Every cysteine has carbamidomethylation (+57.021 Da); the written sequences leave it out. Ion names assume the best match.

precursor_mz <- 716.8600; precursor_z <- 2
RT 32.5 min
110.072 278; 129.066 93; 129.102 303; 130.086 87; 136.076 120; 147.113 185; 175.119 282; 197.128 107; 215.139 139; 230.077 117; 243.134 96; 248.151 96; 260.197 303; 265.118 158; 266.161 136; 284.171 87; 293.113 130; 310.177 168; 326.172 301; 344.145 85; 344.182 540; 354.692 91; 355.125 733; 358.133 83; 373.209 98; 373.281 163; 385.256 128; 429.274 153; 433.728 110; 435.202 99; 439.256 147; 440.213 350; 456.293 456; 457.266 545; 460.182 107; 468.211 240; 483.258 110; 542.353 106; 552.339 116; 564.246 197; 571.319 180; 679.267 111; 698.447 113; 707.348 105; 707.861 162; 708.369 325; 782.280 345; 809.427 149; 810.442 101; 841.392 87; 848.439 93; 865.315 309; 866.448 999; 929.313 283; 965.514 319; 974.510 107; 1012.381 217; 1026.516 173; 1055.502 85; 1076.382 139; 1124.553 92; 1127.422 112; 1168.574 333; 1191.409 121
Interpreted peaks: 175.119 is y1+, 385.256 is y3+, 456.293 is y4+, 571.319 is y5+, 354.692 is y6++, 809.427 is y7+, 866.448 is y8+, 433.728 is y8++, 965.514 is y9+, 483.258 is y9++, 355.125 is b3+, 468.211 is b4+, 848.439 is y8-H2O+, 440.213 is a4+, 707.861 is precursor-H2O++, 110.072 is imm H
Proposed sequence: [Gln->pyro-Glu]-QENLVGTHDAPIR - 90%
Calculated mass: 1431.7106 Da
Precursor error: -3.6 ppm
Bond coverage: 9 of 12
Species: Homo sapiens
Residues whose order the peaks leave open: Q1-N3, P11-I12

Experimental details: In terms of species, the sample is from Homo sapiens. Fragmentation | HCD.